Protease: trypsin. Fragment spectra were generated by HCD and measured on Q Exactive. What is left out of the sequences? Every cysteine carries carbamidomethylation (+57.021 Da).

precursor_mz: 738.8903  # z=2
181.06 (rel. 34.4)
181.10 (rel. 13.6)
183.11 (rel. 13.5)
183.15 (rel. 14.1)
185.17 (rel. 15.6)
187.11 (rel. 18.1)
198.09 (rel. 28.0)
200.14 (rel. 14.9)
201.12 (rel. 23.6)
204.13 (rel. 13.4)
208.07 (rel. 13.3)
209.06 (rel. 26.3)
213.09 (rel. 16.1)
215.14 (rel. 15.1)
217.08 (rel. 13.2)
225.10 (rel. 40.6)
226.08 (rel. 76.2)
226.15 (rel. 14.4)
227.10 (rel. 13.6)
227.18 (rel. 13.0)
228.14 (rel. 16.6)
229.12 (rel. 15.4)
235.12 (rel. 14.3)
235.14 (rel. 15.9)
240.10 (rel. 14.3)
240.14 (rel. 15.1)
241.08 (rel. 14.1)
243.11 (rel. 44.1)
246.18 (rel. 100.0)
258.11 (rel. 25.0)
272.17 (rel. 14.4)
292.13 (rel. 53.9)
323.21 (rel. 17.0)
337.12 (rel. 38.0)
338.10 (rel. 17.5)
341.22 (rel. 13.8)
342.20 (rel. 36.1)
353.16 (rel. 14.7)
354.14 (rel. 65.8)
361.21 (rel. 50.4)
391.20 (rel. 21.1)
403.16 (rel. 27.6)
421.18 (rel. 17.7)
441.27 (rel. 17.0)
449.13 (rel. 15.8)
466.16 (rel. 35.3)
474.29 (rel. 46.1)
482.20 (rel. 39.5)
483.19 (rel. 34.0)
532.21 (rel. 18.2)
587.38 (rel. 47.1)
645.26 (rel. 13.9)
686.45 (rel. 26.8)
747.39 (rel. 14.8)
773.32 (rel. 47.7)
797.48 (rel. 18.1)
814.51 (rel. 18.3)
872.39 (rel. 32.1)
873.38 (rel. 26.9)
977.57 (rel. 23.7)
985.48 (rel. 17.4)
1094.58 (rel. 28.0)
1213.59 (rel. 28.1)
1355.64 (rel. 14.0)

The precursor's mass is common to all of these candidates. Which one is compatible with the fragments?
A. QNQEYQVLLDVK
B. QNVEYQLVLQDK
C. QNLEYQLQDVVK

Choose A, QNQEYQVLLDVK. Matched b and y ions: 8 for A, 1 for B and 2 for C.

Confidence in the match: 99%
Interpreted peaks:
246.18,y2
226.08,b2-NH3
354.14,b3-NH3
292.13,internal YQ
361.21,y3
773.32,b6-H2O
587.38,y5
474.29,y4
243.11,b2
225.10,b2-H2O
482.20,b4-H2O
342.20,internal LLD
483.19,b4-NH3
872.39,b7-H2O
1213.59,b10-H2O
873.38,b7-NH3
686.45,y6
258.11,internal QE
977.57,y8
201.12,internal LD-CO
391.20,internal YQV
814.51,y7
797.48,y7-NH3
985.48,b8-H2O
441.27,internal VLLD
228.14,internal QV
229.12,internal LD
200.14,internal QV-CO
353.16,b3-H2O
240.10,internal QE-H2O
645.26,b5-H2O
341.22,internal QVL
227.18,internal LL